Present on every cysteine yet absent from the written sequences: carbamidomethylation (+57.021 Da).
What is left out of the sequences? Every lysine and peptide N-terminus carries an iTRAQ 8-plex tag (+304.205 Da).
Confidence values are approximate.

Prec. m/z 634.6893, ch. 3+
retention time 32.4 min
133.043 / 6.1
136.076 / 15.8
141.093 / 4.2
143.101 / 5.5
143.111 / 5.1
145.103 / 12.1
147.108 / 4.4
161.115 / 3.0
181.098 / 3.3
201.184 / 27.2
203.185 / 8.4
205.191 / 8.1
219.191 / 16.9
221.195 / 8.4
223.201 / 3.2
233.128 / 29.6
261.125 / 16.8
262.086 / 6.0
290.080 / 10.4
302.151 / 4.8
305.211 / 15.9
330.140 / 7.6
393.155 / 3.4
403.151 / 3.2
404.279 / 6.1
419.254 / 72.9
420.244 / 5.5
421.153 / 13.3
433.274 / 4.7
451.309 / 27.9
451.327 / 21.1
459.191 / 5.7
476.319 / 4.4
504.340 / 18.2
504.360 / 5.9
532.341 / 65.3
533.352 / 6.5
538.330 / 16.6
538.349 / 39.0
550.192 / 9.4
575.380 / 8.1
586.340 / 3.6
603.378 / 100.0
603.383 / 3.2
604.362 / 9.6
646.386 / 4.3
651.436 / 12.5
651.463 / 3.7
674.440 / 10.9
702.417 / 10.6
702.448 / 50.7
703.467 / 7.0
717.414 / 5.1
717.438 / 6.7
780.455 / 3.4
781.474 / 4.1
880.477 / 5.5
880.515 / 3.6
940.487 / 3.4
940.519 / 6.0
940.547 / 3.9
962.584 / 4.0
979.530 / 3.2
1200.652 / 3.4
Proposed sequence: NIAVPYCELSK [high, 99%]
PTMs: only the fixed ones
Molecular formula: C71[13C]14H140N20[15N]2O24S
Precursor mass error: -4.3 ppm
Share of listed intensity explained: 60%
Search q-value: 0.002
Protein match: Indoleamine 2,3-dioxygenase 1 (IDO1, A0ABI7ZWV3)
Residues: 110-120
Species: Felis catus
Residues the ladder does not order: P5-Y6, C7-E8
Interpreted peaks:
133.043: imm C(cam)
136.076: imm Y
233.128: internal-PY-CO
261.125: internal-PY
262.086: internal-CE-CO
290.080: internal-CE
419.254: b(1)
421.153: internal-PYC
451.327: y(1)
504.340: a(2)
532.341: b(2)
538.349: y(2)
575.380: a(3)
586.340: b(3)-NH3
603.378: b(3)
651.436: y(3)
702.448: b(4)
781.474: b(5)-H2O
940.519: y(5)

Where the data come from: Biological source: Felis catus. Sample conditions: time: 7 days post-infection. The protease here was trypsin. Instrument | TripleTOF 5600.